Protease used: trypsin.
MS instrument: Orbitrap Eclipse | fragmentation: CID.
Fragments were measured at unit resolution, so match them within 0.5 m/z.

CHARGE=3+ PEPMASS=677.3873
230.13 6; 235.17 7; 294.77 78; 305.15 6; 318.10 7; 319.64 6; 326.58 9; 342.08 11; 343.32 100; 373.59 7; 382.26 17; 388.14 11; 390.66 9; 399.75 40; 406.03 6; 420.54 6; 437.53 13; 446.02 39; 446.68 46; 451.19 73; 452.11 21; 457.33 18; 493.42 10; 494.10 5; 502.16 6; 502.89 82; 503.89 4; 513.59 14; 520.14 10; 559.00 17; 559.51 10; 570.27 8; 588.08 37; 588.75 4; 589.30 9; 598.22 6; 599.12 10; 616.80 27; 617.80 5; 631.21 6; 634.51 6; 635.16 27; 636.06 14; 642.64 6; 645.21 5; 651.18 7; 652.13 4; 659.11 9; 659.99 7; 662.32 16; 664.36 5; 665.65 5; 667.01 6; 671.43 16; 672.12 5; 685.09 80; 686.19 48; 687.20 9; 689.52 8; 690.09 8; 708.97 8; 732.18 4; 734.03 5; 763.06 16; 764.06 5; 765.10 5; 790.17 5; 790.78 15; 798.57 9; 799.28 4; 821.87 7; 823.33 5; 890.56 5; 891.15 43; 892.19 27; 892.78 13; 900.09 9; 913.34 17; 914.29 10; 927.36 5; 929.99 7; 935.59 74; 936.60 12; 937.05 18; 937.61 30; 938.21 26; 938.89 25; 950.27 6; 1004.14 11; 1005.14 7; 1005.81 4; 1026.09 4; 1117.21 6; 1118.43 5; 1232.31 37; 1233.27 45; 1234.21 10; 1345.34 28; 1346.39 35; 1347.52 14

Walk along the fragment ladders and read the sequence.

Precursor record: m/z 677.3873 | charge 3+ | neutral mass 2029.140 Da.

y ladder as read from the C-terminus, with water plus a proton (19.018) as the base:
y1 451.19: +432.17 = K(+304.21)
y2 588.08: +136.89 = H
y3 685.09: +97.01 = P
y5 913.34: +228.25 = a gap, perhaps D + L/I, or E + V, or M + P, or N + N
From the last y ion up to MH+: 1116.81 = a gap that this step does not resolve

b series | from N-terminus | start H+ (1.007):
b1 406.03: +405.02 = T with the terminal +304.21
b2 520.14: +114.11 = N
b3 635.16: +115.02 = D
b4 763.06: +127.90 = Q
b5 891.15: +128.09 = Q
b6 1004.14: +112.99 = L/I
b7 1117.21: +113.07 = L/I
b8 1232.31: +115.10 = D
b9 1345.34: +113.03 = L/I
The gap from the last b ion to the whole peptide (MH+, less water) is 666.80, which corresponds to a gap that this step does not resolve

The peptide matched here is [+304.2071]-TNDQQILDLPHK[+304.2071]; its mass is calculated as 2029.145 Da. The steps do not tell L from I, so the letters chosen there are not shown by the ladders.

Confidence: very high
Assignments: y2++ 294.77, y4++ 399.75, b1 406.03, b5++ 446.02, y1 451.19, y1 13C 452.11, y5++ 457.33, b6++ 502.89, y6++ 513.59, b2 520.14, b7++ 559.00, y7++ 570.27, y2 588.08, b8++ 616.80, b3 635.16, b3 13C 636.06, parent-H2O+++ 671.43, y3 685.09, b4 763.06, b4 13C 764.06, b11++ 790.78, b5 891.15, b5 13C 892.19, y5 913.34, y5 13C 914.29, b6 1004.14, b6 13C 1005.14, b7 1117.21, b8 1232.31, b9 1345.34